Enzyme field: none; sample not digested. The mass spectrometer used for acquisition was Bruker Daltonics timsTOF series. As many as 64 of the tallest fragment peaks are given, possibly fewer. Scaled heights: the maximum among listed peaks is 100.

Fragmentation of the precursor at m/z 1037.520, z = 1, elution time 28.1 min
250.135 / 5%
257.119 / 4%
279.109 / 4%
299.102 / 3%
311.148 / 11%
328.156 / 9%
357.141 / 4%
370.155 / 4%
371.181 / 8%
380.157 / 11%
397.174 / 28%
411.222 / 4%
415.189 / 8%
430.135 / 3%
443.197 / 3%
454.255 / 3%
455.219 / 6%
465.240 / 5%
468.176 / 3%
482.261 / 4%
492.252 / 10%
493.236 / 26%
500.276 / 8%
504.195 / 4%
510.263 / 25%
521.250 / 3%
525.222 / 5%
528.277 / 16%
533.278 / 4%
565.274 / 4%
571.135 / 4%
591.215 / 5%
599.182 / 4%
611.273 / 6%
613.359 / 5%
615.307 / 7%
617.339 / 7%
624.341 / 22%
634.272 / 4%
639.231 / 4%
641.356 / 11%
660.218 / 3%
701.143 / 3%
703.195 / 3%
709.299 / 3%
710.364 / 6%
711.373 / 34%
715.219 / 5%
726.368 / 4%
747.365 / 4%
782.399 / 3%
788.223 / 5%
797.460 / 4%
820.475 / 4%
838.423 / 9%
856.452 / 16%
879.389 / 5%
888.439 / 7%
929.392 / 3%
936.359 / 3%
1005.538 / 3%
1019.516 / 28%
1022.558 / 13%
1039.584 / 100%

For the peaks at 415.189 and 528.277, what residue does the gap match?
The observed gap, 113.088, agrees with the residue mass of leucine or isoleucine (L/I), 113.084.

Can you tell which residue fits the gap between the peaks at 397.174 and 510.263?
The gap equals 113.089 and corresponds to leucine or isoleucine (L/I), which has a residue mass of 113.084.

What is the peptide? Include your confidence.
  QQASILSQY, fairly confident, 95%

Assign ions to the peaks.
257.119 b2
328.156 b3
397.174 y3
415.189 b4
492.252 y4-H2O
493.236 y4-NH3
500.276 a5
510.263 y4
528.277 b5
613.359 a6
624.341 b6-NH3
641.356 b6
710.364 y6
711.373 b7-NH3
838.423 b8-H2O
856.452 b8
1019.516 precursor-H2O

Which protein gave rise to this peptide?
Telomerase protein component 1 (TEP1, Q99973), residues 1612 to 1620.

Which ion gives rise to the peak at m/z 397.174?
Identity of m/z 397.174: y3 - the last 3 residues (SQY), charge 1+.